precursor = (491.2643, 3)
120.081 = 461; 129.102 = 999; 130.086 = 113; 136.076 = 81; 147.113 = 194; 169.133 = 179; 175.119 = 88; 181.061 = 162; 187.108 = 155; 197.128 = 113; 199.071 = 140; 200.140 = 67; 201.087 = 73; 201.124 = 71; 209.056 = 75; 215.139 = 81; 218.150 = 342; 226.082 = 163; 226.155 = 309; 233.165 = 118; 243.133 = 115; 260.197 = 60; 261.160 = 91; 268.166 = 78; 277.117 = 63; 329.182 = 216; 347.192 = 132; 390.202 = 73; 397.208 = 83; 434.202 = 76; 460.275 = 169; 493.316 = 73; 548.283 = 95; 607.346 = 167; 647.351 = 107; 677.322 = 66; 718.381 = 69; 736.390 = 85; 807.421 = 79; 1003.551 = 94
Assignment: ENPKPVAEFLEAK
Confidence in the match: 99%
PTMs: none
Molecular formula: C67H106N16O21
Matched intensity: 85%
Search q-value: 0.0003
Source protein: 5-methyltetrahydropteroyltriglutamate--homocysteine S-methyltransferase (AA0117_g12034, A0A177D4N8)
Observed mass: 1470.771 Da
Order not shown by the fragments: E1-K4, P5-V6
Identified fragments:
120.081 = 461 <imm. F>; 129.102 = 999 <y1-H2O>; 130.086 = 113 <y1-NH3>; 136.076 = 81 <unknown>; 147.113 = 194 <y1>; 169.133 = 179 <PV-CO internal>; 175.119 = 88 <unknown>; 181.061 = 162 <unknown>; 187.108 = 155 <unknown>; 197.128 = 113 <PV internal>; 199.071 = 140 <unknown>; 200.140 = 67 <y2-H2O>; 201.087 = 73 <AE internal>; 201.124 = 71 <y2-NH3>; 209.056 = 75 <unknown>; 215.139 = 81 <LE-CO internal>; 218.150 = 342 <y2>; 226.082 = 163 <b2-H2O>; 226.155 = 309 <PK internal>; 233.165 = 118 <FL-CO internal>; 243.133 = 115 <LE internal>; 260.197 = 60 <unknown>; 261.160 = 91 <FL internal>; 268.166 = 78 <PVA internal>; 277.117 = 63 <EF internal>; 329.182 = 216 <y3-H2O>; 347.192 = 132 <y3>; 390.202 = 73 <EFL internal>; 397.208 = 83 <PVAE internal>; 434.202 = 76 <unknown>; 460.275 = 169 <y4>; 493.316 = 73 <PKPVA internal>; 548.283 = 95 <b5-H2O>; 607.346 = 167 <y5>; 647.351 = 107 <b6-H2O>; 677.322 = 66 <unknown>; 718.381 = 69 <b7-H2O>; 736.390 = 85 <b7>; 807.421 = 79 <y7>; 1003.551 = 94 <y9>

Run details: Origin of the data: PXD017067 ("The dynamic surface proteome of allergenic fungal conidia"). Digest: trypsin. Note that the instrument was Q Exactive.